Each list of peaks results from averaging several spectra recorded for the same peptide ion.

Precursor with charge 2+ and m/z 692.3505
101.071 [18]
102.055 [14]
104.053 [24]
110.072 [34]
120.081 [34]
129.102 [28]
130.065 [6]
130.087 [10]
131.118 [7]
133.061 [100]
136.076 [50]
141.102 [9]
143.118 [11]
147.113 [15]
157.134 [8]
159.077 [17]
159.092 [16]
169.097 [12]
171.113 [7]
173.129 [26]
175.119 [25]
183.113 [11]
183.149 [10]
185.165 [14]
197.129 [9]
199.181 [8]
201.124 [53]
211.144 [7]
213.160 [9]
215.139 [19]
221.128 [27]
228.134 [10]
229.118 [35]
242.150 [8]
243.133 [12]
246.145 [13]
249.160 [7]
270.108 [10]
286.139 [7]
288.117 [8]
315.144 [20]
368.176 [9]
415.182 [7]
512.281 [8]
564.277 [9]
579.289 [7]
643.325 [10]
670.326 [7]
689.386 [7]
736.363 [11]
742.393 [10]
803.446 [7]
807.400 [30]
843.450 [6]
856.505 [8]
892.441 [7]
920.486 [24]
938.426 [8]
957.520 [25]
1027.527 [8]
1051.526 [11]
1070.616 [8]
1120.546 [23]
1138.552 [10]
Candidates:
* LDADIAHALMSIN (confidence 0.99)
PTMs: none
Intensity explained: 37%
Protein match: Chorismate synthase (aroC, P12008)
Position in protein: 226-238
Species: Escherichia coli
Residues the ladder does not order: L1-D2, A3-D4, I5-H7
Peak labels:
104.053	Imm-M
110.072	Imm-H
133.061	y1
201.124	a2
228.134	y2-H2O
229.118	b2
246.145	y2
415.182	b4
736.363	b7
807.400	b8
920.486	b9
1051.526	b10
1120.546	b11-H2O
1138.552	b11

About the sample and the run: The origin of the sample is Escherichia coli. The spectra were recorded with HCD fragmentation.